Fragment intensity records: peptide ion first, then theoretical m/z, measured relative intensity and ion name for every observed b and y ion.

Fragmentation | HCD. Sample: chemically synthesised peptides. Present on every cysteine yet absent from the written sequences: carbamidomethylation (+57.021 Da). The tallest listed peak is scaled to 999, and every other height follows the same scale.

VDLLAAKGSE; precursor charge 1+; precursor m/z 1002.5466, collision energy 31
215.103 70 [b_2]
328.187 689 [b_3]
420.209 999 [y_4]
441.271 260 [b_4]
491.246 609 [y_5]
512.308 450 [b_5]
562.283 390 [y_6]
583.345 250 [b_6]
768.461 330 [b_8]
788.451 230 [y_8]
855.493 160 [b_9]

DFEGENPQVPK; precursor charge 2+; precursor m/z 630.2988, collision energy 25
147.113 40 [y_1]
244.166 999 [y_2]
263.103 400 [b_2]
343.234 90 [y_3]
392.145 150 [b_3]
449.167 40 [b_4]
471.293 20 [y_4]
499.251 70 [y_9(2+)]
568.345 360 [y_5]
572.785 20 [y_10(2+)]
578.209 50 [b_5]
682.388 210 [y_6]
692.252 80 [b_6]
811.431 80 [y_7]
868.452 589 [y_8]
917.364 50 [b_8]
997.495 360 [y_9]
1016.432 270 [b_9]

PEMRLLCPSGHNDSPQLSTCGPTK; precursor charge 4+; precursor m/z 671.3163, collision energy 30
147.113 60 [y_1]
227.103 80 [b_2]
332.160 20 [y_6(2+)]
345.213 80 [y_3]
370.710 60 [b_6(2+)]
375.676 20 [y_7(2+)]
402.235 190 [y_4]
450.725 240 [b_7(2+)]
464.889 50 [b_12(3+)]
503.231 260 [b_13(3+)]
532.242 370 [b_14(3+)]
544.774 200 [y_10(2+)]
562.265 260 [y_5]
564.592 140 [b_15(3+)]
571.278 20 [b_10(2+)]
607.279 130 [b_16(3+)]
627.328 60 [b_5]
639.808 100 [b_11(2+)]
663.313 380 [y_6]
696.829 90 [b_12(2+)]
740.412 140 [b_6]
750.345 999 [y_7]
754.343 250 [b_13(2+)]
797.859 909 [b_14(2+)]
819.388 20 [y_22(3+)]
846.385 140 [b_15(2+)]
862.402 50 [y_23(3+)]
863.429 539 [y_8]
891.907 80 [y_17(2+)]
900.443 140 [b_7]
910.414 669 [b_16(2+)]
966.956 60 [b_17(2+)]
991.488 70 [y_9]
1084.528 20 [b_9]
1088.541 130 [y_10]
1141.549 60 [b_10]
1175.573 30 [y_11]

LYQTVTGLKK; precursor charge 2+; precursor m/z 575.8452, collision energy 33
147.113 240 [y_1]
275.208 270 [y_2]
277.155 280 [b_2]
323.218 10 [y_6(2+)]
388.292 70 [y_3]
405.213 100 [b_3]
437.771 90 [y_8(2+)]
445.313 240 [y_4]
506.261 40 [b_4]
519.303 200 [y_9(2+)]
546.361 509 [y_5]
645.429 350 [y_6]
746.477 999 [y_7]
763.398 30 [b_7]
874.536 859 [y_8]
1037.599 230 [y_9]

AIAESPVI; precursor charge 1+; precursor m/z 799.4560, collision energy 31
185.128 230 [b_2]
231.170 120 [y_2]
256.166 220 [b_3]
328.223 999 [y_3]
385.208 130 [b_4]
415.255 310 [y_4]
472.240 110 [b_5]
569.293 50 [b_6]
615.335 10 [y_6]
668.361 60 [b_7]

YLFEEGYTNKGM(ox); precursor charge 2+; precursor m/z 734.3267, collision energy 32
166.053 90 [y_1]
223.075 100 [y_2]
277.155 999 [b_2]
351.170 300 [y_3]
424.223 170 [b_3]
465.213 320 [y_4]
553.266 70 [b_4]
566.260 450 [y_5]
596.253 30 [y_10(2+)]
682.308 20 [b_5]
729.324 150 [y_6]
739.330 20 [b_6]
786.345 509 [y_7]
915.388 330 [y_8]
1044.430 210 [y_9]
1191.499 280 [y_10]
1302.600 10 [b_11]
1304.583 20 [y_11]

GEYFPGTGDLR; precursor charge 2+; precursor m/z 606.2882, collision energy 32
175.119 20 [y_1]
187.071 120 [b_2]
288.203 240 [y_2]
350.135 230 [b_3]
358.190 150 [y_7(2+)]
431.725 30 [y_8(2+)]
460.251 20 [y_4]
561.299 20 [y_5]
618.321 110 [y_6]
715.373 999 [y_7]
862.442 110 [y_8]
1025.505 50 [y_9]

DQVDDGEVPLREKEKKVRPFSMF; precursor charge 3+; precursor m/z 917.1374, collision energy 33
166.086 50 [y_1]
244.093 999 [b_2]
297.127 10 [y_2]
343.161 60 [b_3]
458.188 20 [b_4]
573.215 10 [b_5]
628.280 20 [y_5]
759.279 20 [b_7]
784.381 30 [y_6]
841.464 10 [y_13(2+)]
883.449 70 [y_7]
946.532 200 [y_15(2+)]
996.067 110 [y_16(2+)]
1011.544 50 [y_8]
1060.588 20 [y_17(2+)]
1089.099 170 [y_18(2+)]
1139.639 50 [y_9]
1146.612 110 [y_19(2+)]
1204.126 150 [y_20(2+)]
1253.660 80 [y_21(2+)]
1268.682 20 [y_10]

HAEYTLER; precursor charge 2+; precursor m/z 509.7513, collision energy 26
175.119 190 [y_1]
209.103 999 [b_2]
304.162 20 [y_2]
338.146 120 [b_3]
417.246 30 [y_3]
518.293 110 [y_4]
602.257 30 [b_5]
681.357 280 [y_5]
715.341 30 [b_6]
810.399 889 [y_6]
844.384 70 [b_7]
881.436 829 [y_7]

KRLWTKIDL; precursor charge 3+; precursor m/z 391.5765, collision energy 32
132.102 961 [y_1]
247.129 471 [y_2]
285.203 113 [b_2]
360.213 57 [y_3]
398.287 94 [b_3]
407.258 302 [b_6(2+)]
463.800 170 [b_7(2+)]
488.308 226 [y_4]
521.314 226 [b_8(2+)]
522.814 151 [y_8(2+)]
584.367 94 [b_4]
589.356 358 [y_5]
685.414 999 [b_5]
813.509 340 [b_6]